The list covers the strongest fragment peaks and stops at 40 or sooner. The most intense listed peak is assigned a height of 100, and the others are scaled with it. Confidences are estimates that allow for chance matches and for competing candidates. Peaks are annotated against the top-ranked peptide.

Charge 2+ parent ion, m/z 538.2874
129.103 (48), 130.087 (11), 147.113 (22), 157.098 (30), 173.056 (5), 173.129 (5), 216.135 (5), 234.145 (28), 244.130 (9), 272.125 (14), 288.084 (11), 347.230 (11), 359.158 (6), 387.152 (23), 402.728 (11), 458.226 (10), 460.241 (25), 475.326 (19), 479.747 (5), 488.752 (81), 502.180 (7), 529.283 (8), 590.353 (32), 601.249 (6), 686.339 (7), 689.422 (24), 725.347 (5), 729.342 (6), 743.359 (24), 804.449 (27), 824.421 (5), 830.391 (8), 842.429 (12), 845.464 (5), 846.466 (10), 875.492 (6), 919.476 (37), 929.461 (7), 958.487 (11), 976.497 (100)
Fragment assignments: 147.113 y1, 234.145 y2, 347.230 y3, 475.326 y4, 590.353 y5, 689.422 y6, 804.449 y7, 402.728 y7 2+, 919.476 y8, 460.241 y8 2+, 976.497 y9, 488.752 y9 2+, 157.098 b2, 272.125 b3, 387.152 b4, 601.249 b6, 729.342 b7, 842.429 b8, 929.461 b9, 130.087 y1-NH3, 216.135 y2-H2O, 958.487 y9-H2O, 479.747 y9-H2O 2+, 824.421 b8-H2O, 129.103 a2, 244.130 a3, 359.158 a4, 529.283 precursor-H2O 2+, 173.056 internal GD, 288.084 internal GDD, 458.226 internal DVDK
Putative peptide: VGDDVDKISK
Assignment confidence: very high
PTMs: none | Molecular formula: C45H78N12O18 | Intensity explained: 89% | Bond coverage: 9 of 9 | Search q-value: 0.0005 | Protein match: S-layer protein (slp, Q6M088) | Species: Methanococcus maripaludis | Precursor neutral mass: 1074.560 Da | Peptide ends: one end was not made by the enzyme | Stretches of unproven order: none

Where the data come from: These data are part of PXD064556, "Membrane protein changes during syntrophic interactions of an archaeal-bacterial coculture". The study covers Nitratidesulfovibrio vulgaris str. Hildenborough and Methanococcus maripaludis S2. Sample conditions: treatment: monoculture; material: whole cells; medium: CCMA medium, anaerobic, 37 °C; time: stationary phase. The digest was prepared with trypsin. Fragment spectra were generated by HCD and measured on Orbitrap Exploris 480.